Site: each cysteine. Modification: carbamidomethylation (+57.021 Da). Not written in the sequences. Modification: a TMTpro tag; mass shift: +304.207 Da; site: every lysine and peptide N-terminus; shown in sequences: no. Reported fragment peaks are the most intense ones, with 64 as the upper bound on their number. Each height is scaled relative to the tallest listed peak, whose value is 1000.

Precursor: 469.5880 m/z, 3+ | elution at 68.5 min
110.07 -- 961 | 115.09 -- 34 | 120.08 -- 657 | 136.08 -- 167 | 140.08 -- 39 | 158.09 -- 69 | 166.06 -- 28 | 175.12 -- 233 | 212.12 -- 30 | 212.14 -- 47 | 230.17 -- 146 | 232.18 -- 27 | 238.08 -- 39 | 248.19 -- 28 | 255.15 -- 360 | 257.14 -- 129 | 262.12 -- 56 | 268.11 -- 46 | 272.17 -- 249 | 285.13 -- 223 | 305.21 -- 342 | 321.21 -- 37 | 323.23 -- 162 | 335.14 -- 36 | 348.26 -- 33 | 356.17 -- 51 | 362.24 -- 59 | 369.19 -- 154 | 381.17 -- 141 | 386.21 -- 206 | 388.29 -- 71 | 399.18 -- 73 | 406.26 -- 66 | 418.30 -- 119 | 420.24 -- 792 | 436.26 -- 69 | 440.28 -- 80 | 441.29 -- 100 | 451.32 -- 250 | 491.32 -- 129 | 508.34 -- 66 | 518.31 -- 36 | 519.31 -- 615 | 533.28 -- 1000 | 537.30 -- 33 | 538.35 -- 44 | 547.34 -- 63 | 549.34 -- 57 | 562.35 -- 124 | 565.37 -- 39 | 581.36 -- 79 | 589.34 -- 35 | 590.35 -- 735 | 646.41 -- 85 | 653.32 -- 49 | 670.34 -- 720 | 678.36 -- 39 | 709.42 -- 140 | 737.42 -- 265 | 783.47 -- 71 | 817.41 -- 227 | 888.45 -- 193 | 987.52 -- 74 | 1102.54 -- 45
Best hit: DVAFHFNPR
Est. probability: 99%
Mods: only the fixed ones; Formula: C59[13C]7H96N16[15N]2O16; Share of listed intensity explained: 78%; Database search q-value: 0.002; Neutral mass: 1405.742 Da; Order not shown by the fragments: none
Peak assignments: 110.07 -> immonium H, 120.08 -> immonium F, 158.09 -> y1-NH3, 175.12 -> y1, 255.15 -> y2-NH3, 257.14 -> internal FH-CO, 262.12 -> internal FN, 272.17 -> y2, 285.13 -> internal FH, 305.21 -> intact tag, 356.17 -> internal AFH, 369.19 -> y3-NH3, 386.21 -> y3, 399.18 -> internal HFN, 420.24 -> b1, 491.32 -> a2, 519.31 -> b2, 533.28 -> y4, 562.35 -> a3, 590.35 -> b3, 653.32 -> y5-NH3, 670.34 -> y5, 709.42 -> a4, 737.42 -> b4, 817.41 -> y6, 888.45 -> y7, 987.52 -> y8

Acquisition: Sample organism: Mus musculus. Conditions of this sample: material: chondrocytes; extract: total protein (unenriched); fraction: 06. Protease used: trypsin. The instrument in this experiment was Orbitrap Fusion Lumos.